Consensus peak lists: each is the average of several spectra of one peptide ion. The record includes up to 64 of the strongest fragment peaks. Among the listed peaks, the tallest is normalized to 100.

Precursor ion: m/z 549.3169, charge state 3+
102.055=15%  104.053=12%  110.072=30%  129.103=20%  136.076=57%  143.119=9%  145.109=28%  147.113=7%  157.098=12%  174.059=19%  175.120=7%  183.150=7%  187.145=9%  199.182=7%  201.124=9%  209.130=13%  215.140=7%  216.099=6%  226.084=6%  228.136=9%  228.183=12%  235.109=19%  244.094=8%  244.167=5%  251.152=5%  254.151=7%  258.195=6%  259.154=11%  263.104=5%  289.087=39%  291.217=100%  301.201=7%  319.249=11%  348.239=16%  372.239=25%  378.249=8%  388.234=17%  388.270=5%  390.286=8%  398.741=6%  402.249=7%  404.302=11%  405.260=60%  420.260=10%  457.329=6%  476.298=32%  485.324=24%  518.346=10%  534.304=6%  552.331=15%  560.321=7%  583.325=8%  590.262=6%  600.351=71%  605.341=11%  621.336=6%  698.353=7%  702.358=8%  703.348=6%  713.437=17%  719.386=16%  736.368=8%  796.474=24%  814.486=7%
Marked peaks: 102.055 [imm E] | 145.109 [tag ion] | 187.145 [IT-CO internal] | 215.140 [IT internal] | 216.099 [NE-CO internal] | 226.084 [NE-H2O internal] | 228.136 [LN internal] | 244.094 [NE internal] | 259.154 [b1] | 291.217 [y1] | 372.239 [b2] | 388.234 [y2-NH3] | 405.260 [y2] | 457.329 [a3] | 476.298 [y3] | 485.324 [b3] | 583.325 [b4-NH3] | 600.351 [b4] | 605.341 [y4] | 702.358 [y5-NH3] | 713.437 [b5] | 719.386 [y5] | 796.474 [b6-H2O] | 814.486 [b6]
Possible peptides:
#1 [iTRAQ4plex]-NLIDITLNEANK[iTRAQ4plex]: 0.99
PTMs: an iTRAQ 4-plex tag on the N-terminus and an iTRAQ 4-plex tag on K12 | Molecular formula: C66[13C]6H124N18[15N]2O23 | Share of listed intensity explained: 53% | Residues whose order the peaks leave open: none

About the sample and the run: Biological source: Plasmodium falciparum. The method of fragmentation was HCD.